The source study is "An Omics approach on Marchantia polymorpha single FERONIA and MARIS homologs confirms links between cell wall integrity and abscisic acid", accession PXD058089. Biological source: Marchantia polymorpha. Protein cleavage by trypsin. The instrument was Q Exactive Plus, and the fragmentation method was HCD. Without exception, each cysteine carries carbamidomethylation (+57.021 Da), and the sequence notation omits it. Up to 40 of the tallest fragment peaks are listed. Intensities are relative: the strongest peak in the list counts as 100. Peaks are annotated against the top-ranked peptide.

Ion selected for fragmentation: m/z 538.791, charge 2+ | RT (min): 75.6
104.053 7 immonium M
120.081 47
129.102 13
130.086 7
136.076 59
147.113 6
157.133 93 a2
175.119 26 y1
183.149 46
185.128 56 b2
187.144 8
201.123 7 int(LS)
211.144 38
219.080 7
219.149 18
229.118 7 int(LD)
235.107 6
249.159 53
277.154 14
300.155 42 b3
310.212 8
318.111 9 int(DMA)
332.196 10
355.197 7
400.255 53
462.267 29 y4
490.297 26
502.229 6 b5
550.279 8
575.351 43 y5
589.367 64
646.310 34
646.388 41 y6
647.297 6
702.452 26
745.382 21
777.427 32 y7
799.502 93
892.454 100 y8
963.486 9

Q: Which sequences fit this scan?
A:
1) ALDMALSSLR (99%)

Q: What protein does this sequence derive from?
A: Spermatogenesis-associated protein 20-like TRX domain-containing protein (AXG93_369s1010, A0A176VST0), residues 402 to 411; it is shared, with other genes numbering 1.

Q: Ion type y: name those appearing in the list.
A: y1, y4, y5, y6, y7 and y8.

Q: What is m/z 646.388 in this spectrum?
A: Assignment for m/z 646.388: y6, i.e. the last 6 residues (ALSSLR), charge 1+.